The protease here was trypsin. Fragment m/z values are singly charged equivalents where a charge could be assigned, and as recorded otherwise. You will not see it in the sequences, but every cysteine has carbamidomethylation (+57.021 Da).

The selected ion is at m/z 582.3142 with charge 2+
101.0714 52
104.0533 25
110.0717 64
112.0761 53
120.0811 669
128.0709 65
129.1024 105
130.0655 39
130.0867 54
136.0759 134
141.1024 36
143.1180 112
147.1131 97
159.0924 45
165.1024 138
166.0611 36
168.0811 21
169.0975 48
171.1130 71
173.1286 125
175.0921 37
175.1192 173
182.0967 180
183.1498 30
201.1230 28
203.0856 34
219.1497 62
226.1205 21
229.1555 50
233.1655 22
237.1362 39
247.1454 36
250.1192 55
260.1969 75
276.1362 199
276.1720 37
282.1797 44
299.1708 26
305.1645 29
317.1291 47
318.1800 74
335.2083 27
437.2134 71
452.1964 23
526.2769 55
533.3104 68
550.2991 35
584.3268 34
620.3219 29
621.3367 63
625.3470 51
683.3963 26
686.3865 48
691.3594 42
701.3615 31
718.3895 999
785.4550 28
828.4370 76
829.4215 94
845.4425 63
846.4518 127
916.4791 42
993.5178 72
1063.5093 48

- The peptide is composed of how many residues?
  10 residues.

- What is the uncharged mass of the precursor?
  Applying (m/z − 1.00728) × 2 yields 1162.614 Da.

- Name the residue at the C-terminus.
  The residue is arginine (R).

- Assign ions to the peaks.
  y6: 718.3895
F immonium: 120.0811
internal-FQ: 276.1362
y1: 175.1192
y7: 846.4518
a2: 143.1180
y7-NH3: 829.4215
y7-H2O: 828.4370
b3: 318.1800
y8: 993.5178
y3: 437.2134
b2: 171.1130
y5: 621.3367
Q immonium: 101.0714
internal-PA: 169.0975
internal-PAI: 282.1797
internal-PA-CO: 141.1024
y4: 550.2991
y6-NH3: 701.3615
internal-QP: 226.1205

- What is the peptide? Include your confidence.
  GLFQPAIFDR
ID confidence: 99%

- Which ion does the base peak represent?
  What appears at m/z 718.3895 is y6, namely the last 6 residues (PAIFDR), charge 1+.

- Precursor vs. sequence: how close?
  The m/z should be 582.3140 in theory, so the error is +0.3 ppm.

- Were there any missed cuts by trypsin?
  None.

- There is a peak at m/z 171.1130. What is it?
  The peak at m/z 171.1130 belongs to b2, i.e. the first 2 residues (GL), charge 1+.